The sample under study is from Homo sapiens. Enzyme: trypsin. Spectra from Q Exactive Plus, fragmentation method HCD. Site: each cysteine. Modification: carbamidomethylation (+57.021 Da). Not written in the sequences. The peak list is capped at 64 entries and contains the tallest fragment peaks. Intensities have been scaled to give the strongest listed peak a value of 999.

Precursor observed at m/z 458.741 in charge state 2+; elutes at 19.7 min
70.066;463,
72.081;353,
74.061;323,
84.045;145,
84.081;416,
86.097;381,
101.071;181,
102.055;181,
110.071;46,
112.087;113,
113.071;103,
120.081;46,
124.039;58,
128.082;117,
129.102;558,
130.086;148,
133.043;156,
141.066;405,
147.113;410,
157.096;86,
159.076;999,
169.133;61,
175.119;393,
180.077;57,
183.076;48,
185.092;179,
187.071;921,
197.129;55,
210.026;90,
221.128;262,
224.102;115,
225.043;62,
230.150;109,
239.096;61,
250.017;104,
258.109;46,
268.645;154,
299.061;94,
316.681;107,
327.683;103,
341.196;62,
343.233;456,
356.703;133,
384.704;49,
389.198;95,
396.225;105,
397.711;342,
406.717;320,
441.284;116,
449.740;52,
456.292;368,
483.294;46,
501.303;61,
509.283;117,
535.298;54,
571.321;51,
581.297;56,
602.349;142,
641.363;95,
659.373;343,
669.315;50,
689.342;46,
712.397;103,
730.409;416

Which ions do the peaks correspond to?
y1+ 147.113; y3+ 343.233; y5+ 501.303; y6+ 602.349; y7+ 659.373; y8+ 730.409; b2+ 187.071; b3+ 258.109; y1-H2O+ 129.102; y1-NH3+ 130.086; y5-H2O+ 483.294; y7-H2O+ 641.363; y8-H2O+ 712.397; y8-H2O++ 356.703; a2+ 159.076; int. PV-CO 169.133; int. PV 197.129; imm. P 70.066; imm. V 72.081; imm. T 74.061; imm. E-H2O 84.045; imm. K-NH3 84.081; imm. E 102.055

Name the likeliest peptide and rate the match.
GEAGTGTPVK
Chance of being right: 0.99

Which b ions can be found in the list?
b2 and b3.

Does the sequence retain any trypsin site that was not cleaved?
No missed cleavages.